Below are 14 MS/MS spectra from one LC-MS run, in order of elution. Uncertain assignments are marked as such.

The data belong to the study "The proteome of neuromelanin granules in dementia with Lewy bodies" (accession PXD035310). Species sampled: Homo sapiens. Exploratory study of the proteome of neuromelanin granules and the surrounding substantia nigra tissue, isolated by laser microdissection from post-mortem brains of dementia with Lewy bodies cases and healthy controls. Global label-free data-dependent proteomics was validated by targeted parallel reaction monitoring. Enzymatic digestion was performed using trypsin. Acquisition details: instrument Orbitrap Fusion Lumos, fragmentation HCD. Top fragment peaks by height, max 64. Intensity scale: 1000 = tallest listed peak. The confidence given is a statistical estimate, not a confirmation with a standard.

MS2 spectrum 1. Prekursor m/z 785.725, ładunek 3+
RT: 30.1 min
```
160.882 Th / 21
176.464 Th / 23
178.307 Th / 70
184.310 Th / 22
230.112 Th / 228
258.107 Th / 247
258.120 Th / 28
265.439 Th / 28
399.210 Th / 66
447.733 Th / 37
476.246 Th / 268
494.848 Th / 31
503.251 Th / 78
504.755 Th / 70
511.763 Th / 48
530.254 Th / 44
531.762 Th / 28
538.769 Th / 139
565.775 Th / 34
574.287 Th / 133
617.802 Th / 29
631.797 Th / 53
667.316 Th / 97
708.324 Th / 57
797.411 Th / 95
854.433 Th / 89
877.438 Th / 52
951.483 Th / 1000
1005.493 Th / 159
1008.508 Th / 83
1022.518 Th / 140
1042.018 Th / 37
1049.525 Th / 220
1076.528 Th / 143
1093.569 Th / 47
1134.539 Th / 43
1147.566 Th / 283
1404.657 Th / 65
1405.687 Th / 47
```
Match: [Carbamidomethyl]-AEPPKAPEQEQAAPGPAAGGEAPK, probability 35%
Precursor neutral mass: 2354.153 Da
Identified fragments:
y9	797.411
y9 2+	399.210
y10	854.433
y11	951.483
y11 2+	476.246
y12	1022.518
y12 2+	511.763
y22 2+	1049.525
b2	258.107
b8	877.438
b9	1005.493
b9 2+	503.251
b10	1134.539
b11 2+	631.797
b12 2+	667.316
b13	1404.657
y13-NH3	1076.528
y13-NH3 2+	538.769
a2	230.112

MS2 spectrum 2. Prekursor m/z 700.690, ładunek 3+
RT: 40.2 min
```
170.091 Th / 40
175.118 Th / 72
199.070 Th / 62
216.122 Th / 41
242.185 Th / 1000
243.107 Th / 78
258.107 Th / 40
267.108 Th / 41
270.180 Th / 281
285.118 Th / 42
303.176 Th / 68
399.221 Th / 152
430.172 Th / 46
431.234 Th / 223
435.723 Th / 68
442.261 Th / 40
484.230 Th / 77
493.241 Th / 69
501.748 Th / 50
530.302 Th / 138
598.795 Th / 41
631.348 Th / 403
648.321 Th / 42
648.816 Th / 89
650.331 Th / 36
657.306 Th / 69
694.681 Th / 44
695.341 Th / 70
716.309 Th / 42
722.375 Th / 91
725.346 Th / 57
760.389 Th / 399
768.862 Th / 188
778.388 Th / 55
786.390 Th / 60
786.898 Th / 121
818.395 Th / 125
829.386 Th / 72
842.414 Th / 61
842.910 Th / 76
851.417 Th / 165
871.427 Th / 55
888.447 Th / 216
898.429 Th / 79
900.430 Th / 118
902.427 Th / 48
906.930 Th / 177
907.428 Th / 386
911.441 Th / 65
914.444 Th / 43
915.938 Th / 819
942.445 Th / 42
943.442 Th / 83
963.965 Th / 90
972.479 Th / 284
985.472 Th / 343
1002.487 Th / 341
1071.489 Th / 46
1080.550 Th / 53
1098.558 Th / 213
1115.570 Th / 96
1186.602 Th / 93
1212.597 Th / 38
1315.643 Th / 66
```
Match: [Carbamidomethyl]-VLEEEKEAINQETVQQR, probability 80%
Precursor neutral mass: 2099.048 Da
Identified fragments:
y1	175.118
y2	303.176
y3	431.234
y3 2+	216.122
y4	530.302
y5	631.348
y6	760.389
y7	888.447
y8	1002.487
y8 2+	501.748
y9	1115.570
y10	1186.602
y11	1315.643
y12 2+	722.375
y13 2+	786.898
y14 2+	851.417
y15 2+	915.938
y16 2+	972.479
b2	270.180
b3	399.221
b5	657.306
b7	914.444
b8	985.472
b8 2+	493.241
b9	1098.558
b10	1212.597
y7-NH3	871.427
y7-H2O 2+	435.723
y13-NH3 2+	778.388
y14-H2O 2+	842.414
y14-NH3 2+	842.910
y15-H2O 2+	906.930
y15-NH3 2+	907.428
y16-NH3 2+	963.965
b9-H2O	1080.550
a2	242.185
precursor-H2O 3+	694.681
internal-NQ	243.107
internal-QE	258.107
internal-KEAI	442.261

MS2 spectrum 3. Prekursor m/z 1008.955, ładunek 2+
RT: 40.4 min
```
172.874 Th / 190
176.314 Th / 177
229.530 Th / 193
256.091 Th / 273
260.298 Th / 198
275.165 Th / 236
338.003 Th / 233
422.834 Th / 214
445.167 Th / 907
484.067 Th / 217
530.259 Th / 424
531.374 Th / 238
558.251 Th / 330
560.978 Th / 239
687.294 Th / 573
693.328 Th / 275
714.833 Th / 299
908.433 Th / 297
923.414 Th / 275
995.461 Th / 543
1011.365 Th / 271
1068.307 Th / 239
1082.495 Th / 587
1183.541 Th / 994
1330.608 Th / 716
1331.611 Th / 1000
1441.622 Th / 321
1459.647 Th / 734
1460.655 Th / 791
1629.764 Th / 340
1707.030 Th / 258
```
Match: [Carbamidomethyl]-SENGLEFTSSGSANTETTK, probability 70%
Precursor neutral mass: 2015.895 Da
Identified fragments:
y9	908.433
y10	995.461
y11	1082.495
y12	1183.541
y13	1330.608
y14	1459.647
y16	1629.764
b4	445.167
b5	558.251
b6	687.294
b2-H2O	256.091
a5	530.259
y13 M+1	1331.611
y14 M+1	1460.655

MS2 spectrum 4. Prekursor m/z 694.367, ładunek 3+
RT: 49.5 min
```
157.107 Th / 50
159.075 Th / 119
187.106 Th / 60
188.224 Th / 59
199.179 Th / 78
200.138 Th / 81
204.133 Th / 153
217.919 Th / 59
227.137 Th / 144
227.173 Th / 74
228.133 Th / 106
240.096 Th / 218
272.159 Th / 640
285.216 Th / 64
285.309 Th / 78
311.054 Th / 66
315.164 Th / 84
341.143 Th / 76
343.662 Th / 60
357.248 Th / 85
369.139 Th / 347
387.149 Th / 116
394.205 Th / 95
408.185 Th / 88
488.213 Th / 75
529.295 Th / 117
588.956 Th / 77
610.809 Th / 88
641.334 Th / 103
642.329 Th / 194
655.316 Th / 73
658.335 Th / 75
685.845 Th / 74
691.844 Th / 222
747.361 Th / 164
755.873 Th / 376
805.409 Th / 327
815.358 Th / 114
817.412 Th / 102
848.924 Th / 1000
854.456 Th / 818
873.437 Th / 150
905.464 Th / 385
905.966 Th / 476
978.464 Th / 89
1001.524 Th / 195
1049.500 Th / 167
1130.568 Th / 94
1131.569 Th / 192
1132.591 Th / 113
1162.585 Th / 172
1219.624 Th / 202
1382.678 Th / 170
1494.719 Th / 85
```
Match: SALLSVQYSSTSSDRPVVK[Carbamidomethyl], probability 40%
Precursor neutral mass: 2080.079 Da
Identified fragments:
y1	204.133
y10	1132.591
y11	1219.624
y12	1382.678
y12 2+	691.844
y13 2+	755.873
y14 2+	805.409
y15 2+	848.924
y16 2+	905.464
b2	159.075
b3	272.159
y1-NH3	187.106
y13-NH3 2+	747.361
internal-LL-CO	199.179
internal-VQ-CO	200.138
internal-LL	227.173
internal-VQ	228.133
internal-SVQ	315.164
y16 2+ M+1	905.966

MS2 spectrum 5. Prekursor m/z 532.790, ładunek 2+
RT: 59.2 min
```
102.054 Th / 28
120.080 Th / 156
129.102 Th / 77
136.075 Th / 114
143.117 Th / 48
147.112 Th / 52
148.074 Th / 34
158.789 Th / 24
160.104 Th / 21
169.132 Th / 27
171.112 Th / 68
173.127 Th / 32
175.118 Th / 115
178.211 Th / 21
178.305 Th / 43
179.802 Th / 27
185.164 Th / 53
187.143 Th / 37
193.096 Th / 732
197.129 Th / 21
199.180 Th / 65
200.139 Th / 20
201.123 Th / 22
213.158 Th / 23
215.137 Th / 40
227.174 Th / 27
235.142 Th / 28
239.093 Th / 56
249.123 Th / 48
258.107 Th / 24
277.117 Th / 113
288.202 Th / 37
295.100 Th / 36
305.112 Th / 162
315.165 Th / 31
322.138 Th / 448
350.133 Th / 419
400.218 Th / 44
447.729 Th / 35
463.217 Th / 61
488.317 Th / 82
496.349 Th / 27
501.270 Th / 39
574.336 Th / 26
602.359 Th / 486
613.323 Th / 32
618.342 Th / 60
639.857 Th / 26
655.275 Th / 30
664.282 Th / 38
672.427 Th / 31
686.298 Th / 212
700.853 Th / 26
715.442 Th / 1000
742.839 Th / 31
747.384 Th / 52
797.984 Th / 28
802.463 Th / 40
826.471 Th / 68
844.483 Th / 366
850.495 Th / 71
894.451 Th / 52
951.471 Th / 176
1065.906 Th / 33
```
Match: [Carbamidomethyl]-YEINSLIR, probability 85%
Chemical formula: C47H77N13O15; Matched intensity: 64%; Backbone bonds with an ion: 6 of 7; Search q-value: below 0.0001; Precursor neutral mass: 1063.565 Da
Identified fragments:
y1	175.118
y2	288.202
y4	488.317
y5	602.359
y6	715.442
y7	844.483
b2	350.133
b3	463.217
y7-H2O	826.471
a1	193.096
a2	322.138
internal-SL-CO	173.127
internal-LI-CO	199.180
internal-SL	201.123
internal-LI	227.174
internal-INS	315.165
imm(E)	102.054
imm(Y)	136.075

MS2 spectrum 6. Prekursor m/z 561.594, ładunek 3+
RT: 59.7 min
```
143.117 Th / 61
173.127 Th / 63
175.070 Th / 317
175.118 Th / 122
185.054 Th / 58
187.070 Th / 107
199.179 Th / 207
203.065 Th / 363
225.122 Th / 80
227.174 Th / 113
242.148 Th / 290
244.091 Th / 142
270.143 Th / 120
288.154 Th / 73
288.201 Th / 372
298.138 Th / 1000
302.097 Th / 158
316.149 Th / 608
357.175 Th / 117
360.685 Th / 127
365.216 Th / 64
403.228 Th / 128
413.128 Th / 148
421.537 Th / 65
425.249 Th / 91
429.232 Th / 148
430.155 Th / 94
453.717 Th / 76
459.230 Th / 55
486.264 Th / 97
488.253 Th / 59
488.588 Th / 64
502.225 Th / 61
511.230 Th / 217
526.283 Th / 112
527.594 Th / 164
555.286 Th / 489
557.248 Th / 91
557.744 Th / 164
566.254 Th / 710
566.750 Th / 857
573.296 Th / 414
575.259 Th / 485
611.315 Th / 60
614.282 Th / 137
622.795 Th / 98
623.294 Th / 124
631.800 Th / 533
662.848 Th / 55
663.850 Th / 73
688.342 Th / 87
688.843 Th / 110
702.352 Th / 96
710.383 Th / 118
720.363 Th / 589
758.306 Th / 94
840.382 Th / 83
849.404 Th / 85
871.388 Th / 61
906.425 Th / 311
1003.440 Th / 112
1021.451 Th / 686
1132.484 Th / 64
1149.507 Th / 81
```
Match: no peptide assigned
Precursor neutral mass: 1681.760 Da

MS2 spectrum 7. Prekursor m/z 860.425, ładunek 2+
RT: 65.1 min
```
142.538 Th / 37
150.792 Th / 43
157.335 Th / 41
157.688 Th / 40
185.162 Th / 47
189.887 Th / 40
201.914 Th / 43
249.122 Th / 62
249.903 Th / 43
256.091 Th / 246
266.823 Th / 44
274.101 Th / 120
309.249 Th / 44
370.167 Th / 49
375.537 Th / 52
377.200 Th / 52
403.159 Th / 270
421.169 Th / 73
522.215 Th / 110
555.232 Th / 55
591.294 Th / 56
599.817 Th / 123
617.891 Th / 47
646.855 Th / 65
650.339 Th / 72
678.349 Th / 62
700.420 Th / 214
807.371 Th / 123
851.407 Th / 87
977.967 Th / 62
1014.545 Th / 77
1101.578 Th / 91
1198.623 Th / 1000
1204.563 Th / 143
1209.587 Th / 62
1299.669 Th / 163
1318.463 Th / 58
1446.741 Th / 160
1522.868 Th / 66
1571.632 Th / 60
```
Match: [Carbamidomethyl]-DTFTPSGQEPILTEK, probability 60% or D[Carbamidomethyl]TFTPSGQEPILTEK, probability 10%
Precursor neutral mass: 1718.835 Da
Identified fragments, taking the likeliest candidate:
y3	377.200
y6	700.420
y9	1014.545
y10	1101.578
y11	1198.623
y11 2+	599.817
y12	1299.669
y12 2+	650.339
y13	1446.741
b2	274.101
b3	421.169
b4	522.215
b2-H2O	256.091
b3-H2O	403.159
precursor-H2O 2+	851.407
internal-TF	249.122
internal-PSGQ	370.167

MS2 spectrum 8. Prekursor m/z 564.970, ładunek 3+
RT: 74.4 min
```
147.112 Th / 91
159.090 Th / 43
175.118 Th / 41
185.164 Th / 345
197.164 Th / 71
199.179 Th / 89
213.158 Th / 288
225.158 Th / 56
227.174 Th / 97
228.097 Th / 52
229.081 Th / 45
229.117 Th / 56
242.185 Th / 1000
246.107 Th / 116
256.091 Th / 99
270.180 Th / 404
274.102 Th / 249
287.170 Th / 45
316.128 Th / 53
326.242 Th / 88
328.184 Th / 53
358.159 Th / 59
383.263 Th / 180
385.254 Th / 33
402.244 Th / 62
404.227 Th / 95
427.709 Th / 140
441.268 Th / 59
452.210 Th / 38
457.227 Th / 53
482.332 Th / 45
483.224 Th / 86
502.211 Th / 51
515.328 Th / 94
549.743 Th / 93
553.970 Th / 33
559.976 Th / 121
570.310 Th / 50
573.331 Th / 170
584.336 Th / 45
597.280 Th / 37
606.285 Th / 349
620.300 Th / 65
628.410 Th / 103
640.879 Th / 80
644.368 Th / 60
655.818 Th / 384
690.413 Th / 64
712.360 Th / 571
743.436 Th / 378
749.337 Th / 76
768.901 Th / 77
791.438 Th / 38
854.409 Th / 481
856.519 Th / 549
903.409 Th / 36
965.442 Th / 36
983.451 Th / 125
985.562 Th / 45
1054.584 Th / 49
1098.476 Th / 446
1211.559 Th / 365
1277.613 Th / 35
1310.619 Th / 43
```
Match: [Carbamidomethyl]-VLLVIDEPHTDWAK, probability 75%
Precursor neutral mass: 1691.888 Da
Identified fragments:
y1	147.112
y3	404.227
y5	620.300
y7	854.409
y7 2+	427.709
y8	983.451
y9	1098.476
y9 2+	549.743
y10	1211.559
y10 2+	606.285
y11	1310.619
y11 2+	655.818
y12 2+	712.360
y13 2+	768.901
b2	270.180
b3	383.263
b4	482.332
y8-H2O	965.442
y8-H2O 2+	483.224
y10-H2O 2+	597.280
a2	242.185
internal-LV-CO	185.164
internal-LL-CO	199.179
internal-LV	213.158
internal-LL	227.174
internal-ID	229.117
internal-LLV	326.242
internal-VID	328.184
internal-IDE	358.159
internal-LVID	441.268
internal-VIDE	457.227
imm(W)	159.090

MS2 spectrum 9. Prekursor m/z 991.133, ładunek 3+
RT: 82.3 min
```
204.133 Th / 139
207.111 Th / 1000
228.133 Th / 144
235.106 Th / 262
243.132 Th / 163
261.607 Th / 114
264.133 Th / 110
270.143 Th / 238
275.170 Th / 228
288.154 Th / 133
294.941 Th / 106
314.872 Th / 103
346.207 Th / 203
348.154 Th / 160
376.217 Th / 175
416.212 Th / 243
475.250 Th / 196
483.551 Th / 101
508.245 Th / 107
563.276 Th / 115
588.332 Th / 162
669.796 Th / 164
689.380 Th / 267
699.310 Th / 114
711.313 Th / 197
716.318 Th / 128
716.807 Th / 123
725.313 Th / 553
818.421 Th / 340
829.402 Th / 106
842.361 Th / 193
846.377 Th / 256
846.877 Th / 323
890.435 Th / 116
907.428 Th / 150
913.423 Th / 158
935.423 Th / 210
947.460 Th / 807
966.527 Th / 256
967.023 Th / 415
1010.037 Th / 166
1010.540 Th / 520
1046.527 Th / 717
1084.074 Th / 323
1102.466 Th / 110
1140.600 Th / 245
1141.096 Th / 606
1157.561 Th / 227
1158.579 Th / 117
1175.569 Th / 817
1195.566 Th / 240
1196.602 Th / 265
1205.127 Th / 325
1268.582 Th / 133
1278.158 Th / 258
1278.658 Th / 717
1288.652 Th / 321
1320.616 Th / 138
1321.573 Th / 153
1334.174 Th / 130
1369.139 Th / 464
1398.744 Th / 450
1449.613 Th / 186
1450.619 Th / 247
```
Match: no reliable match
Precursor neutral mass: 2970.377 Da

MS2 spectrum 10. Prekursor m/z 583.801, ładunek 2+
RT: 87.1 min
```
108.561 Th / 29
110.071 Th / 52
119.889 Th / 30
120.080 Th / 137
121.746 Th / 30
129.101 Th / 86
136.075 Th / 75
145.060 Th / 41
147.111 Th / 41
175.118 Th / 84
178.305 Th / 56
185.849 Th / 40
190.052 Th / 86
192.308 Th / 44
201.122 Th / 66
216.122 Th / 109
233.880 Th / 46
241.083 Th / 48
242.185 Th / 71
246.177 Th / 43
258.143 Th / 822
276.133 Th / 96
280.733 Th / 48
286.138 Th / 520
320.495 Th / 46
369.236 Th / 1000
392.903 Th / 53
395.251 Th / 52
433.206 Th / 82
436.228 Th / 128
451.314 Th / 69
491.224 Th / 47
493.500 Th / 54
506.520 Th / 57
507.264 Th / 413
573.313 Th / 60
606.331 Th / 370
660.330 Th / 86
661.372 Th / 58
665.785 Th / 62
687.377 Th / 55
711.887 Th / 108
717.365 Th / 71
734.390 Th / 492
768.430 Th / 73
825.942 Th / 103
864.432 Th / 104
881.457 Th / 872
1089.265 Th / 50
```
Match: [Carbamidomethyl]-DLFQVAFNR, probability 60% or D[Carbamidomethyl]LFQVAFNR, probability 10%
Precursor neutral mass: 1165.587 Da
Identified fragments, taking the likeliest candidate:
y1	175.118
y3	436.228
y4	507.264
y5	606.331
y6	734.390
y7	881.457
b2	286.138
b3	433.206
b5	660.330
y6-NH3	717.365
y7-NH3	864.432
a1	145.060
a2	258.143
internal-FQ	276.133
imm(F)	120.080

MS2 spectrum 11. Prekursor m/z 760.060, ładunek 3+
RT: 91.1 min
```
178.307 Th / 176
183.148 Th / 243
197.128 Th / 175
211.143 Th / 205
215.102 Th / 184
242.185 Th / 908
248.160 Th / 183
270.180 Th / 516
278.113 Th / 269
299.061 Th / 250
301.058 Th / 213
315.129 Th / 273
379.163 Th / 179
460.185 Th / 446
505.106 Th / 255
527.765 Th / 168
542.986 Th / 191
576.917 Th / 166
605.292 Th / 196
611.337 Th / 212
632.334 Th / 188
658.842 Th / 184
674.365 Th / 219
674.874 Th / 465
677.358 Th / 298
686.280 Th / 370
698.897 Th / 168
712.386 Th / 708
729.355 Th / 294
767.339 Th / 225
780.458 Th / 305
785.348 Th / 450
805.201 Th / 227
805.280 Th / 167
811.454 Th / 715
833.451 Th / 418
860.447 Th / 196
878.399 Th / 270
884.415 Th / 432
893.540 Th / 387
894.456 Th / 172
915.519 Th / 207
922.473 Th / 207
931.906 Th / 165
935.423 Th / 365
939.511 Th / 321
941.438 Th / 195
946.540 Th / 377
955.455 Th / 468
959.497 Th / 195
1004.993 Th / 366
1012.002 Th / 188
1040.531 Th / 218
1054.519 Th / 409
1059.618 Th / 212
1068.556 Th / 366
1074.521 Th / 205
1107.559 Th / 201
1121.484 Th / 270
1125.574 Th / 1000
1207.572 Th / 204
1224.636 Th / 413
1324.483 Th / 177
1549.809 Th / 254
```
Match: [Carbamidomethyl]-LVPNM[Oxidation]TPEVVGEQVTSYLTK, probability 50% or [Carbamidomethyl]-LVP[Oxidation]NMTPEVVGEQVTSYLTK, probability 5%
Precursor neutral mass: 2277.158 Da
Identified fragments, taking the likeliest candidate:
y2	248.160
y5	611.337
y6	712.386
y7	811.454
y8	939.511
y9	1068.556
y10	1125.574
y11	1224.636
y14	1549.809
y18 2+	1004.993
b2	270.180
b6	729.355
b8	955.455
b9	1054.519
y10-H2O	1107.559
a2	242.185
internal-GEQ	315.129
internal-PNM[Oxidation]T	460.185
internal-PNM[Oxidation]TPE	686.280

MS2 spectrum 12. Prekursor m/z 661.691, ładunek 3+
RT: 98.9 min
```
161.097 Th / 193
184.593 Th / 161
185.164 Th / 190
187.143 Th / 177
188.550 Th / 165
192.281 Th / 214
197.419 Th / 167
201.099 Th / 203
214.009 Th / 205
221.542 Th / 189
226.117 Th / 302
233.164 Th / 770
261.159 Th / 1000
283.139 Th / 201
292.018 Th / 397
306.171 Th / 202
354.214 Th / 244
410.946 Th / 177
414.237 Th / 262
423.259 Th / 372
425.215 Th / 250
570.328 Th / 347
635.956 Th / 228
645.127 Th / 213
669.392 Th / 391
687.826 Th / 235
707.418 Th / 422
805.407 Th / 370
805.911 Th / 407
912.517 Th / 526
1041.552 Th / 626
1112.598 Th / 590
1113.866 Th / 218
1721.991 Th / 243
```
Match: FLIPNASQAESK[Formyl]VFYLK, probability 85%
Chemical formula: C94H143N21O26; Matched intensity: 52%; Backbone bonds with an ion: 8 of 16; Precursor neutral mass: 1982.051 Da
Identified fragments:
y3	423.259
y4	570.328
y5	669.392
y7	912.517
y8	1041.552
y9	1112.598
y14 2+	805.407
b2	261.159
a2	233.164
internal-PNA	283.139
y14 2+ M+1	805.911

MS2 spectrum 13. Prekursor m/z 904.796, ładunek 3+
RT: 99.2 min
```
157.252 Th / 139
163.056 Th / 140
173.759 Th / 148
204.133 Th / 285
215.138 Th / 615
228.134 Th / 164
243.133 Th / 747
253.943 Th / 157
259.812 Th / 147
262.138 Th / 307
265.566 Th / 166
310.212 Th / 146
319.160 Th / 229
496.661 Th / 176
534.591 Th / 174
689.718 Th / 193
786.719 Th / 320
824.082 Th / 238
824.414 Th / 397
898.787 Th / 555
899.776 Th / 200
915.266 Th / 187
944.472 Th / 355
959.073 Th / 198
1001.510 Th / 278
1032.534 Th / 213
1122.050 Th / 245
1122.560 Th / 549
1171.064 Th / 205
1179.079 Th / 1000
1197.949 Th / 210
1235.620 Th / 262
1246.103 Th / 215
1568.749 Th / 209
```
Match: no reliable match
Precursor neutral mass: 2711.366 Da

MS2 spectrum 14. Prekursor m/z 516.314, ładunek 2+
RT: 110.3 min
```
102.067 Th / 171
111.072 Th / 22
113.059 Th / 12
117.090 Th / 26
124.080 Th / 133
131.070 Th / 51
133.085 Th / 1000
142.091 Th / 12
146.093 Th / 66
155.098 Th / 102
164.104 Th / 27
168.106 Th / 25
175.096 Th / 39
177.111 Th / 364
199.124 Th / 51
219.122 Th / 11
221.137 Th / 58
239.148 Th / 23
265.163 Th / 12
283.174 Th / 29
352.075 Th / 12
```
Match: [Carbamidomethyl]-ISITKREK, probability 35%
Precursor neutral mass: 1030.613 Da
Identified fragments: none made